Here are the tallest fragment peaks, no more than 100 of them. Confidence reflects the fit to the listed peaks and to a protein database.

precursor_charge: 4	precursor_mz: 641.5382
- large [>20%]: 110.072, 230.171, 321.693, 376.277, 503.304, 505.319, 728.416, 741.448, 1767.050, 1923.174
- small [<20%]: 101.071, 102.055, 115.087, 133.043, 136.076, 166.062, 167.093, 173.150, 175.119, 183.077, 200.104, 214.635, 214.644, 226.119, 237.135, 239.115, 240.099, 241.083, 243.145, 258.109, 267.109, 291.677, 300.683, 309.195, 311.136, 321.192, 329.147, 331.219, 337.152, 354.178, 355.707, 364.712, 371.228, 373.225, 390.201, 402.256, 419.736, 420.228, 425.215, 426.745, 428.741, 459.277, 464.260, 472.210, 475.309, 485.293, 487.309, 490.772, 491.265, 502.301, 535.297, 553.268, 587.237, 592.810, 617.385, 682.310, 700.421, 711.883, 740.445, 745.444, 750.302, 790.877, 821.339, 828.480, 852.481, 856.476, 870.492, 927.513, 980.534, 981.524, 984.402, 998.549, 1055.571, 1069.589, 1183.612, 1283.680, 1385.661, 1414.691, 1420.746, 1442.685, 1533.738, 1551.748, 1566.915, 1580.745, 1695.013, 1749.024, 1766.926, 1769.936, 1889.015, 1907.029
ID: [TMT6plex]-C[Carbamidomethyl]YEC[Carbamidomethyl]GEK[TMT6plex]GHYAYDC[Carbamidomethyl]HR
Confidence: 90%
Competing matches: none in contention
Mods: a TMT 6/10/11-plex tag on the N-terminus, carbamidomethylation on C1, carbamidomethylation on C4, a TMT 6/10/11-plex tag on K7 and carbamidomethylation on C14
Molecular formula: C103[13C]8H161N29[15N]2O33S3
Calculated monoisotopic mass: 2562.1244 Da
Precursor mass error: -0.3 ppm
Share of listed intensity explained: 15%
Backbone bonds with an ion: 11 of 15
From protein: Serine/arginine-rich splicing factor 7 (SRSF7, Q16629)
Protein positions: 106-121
Taxon: Homo sapiens
Residues the ladder does not order: C4-K7, C14-H15
Ions assigned:
mz,ion
175.12,y1
472.21,y3
587.24,y4
750.30,y5
821.34,y6
984.40,y7
390.20,b1
553.27,b2
682.31,b3
1385.66,b7
1442.69,b8
1414.69,a8
102.06,E immonium
110.07,H immonium
133.04,C(cam) immonium
136.08,Y immonium
230.17,tag ion

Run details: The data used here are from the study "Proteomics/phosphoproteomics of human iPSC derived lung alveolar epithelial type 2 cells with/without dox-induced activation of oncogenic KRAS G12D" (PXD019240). Organism: Homo sapiens. Recorded for this sample: strain: iPSC line with NKX2-1 GFP and SFTPC tdTomato reporters; material: iPSC-derived alveolar epithelial type 2 cells; genotype: doxycycline-inducible KRAS G12D in AAVS1; extract: whole proteome; tmt mix: doxycycline vs vehicle. Peptides were generated by digestion with trypsin. For these measurements the instrument was Q Exactive HF-X. Note that fragments of known charge are reported as if singly charged.